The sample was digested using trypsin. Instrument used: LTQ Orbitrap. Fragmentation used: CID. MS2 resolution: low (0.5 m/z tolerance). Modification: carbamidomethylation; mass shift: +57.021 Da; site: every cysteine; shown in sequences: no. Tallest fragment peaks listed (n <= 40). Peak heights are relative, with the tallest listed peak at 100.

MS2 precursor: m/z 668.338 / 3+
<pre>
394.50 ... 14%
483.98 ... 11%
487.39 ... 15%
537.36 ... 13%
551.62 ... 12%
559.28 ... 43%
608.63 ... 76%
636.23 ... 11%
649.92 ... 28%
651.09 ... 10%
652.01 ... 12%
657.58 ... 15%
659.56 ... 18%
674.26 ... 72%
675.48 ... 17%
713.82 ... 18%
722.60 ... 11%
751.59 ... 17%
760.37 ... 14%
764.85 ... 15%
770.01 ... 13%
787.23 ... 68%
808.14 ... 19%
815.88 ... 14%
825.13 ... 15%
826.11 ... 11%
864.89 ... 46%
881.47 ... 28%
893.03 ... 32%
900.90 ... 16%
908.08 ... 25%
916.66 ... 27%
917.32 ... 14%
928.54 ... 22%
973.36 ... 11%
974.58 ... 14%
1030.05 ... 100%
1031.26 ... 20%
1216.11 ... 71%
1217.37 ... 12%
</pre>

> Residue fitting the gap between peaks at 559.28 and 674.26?
The residue mass of aspartate (D) is 115.03, which matches the gap of 114.98.

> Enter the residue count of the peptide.
19 residues long.

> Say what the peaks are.
559.28 y6
674.26 y7 +D
787.23 y8 +I
973.36 y9 +W
487.39 y9^2
551.62 y10^2 +E
760.37 y14^2
825.13 y15^2 +E
881.47 y16^2 +L
916.66 y17^2 +A
608.63 b11^2
722.60 b13^2 +ID
808.14 b15^2 +GN
864.89 b16^2 +L
893.03 b17^2 +G
815.88 y15-18^2
713.82 b13-18^2
483.98 b5 or y5-18

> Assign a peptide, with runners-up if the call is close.
* AVALENATMEWIDGNLGAK (confidence 99%)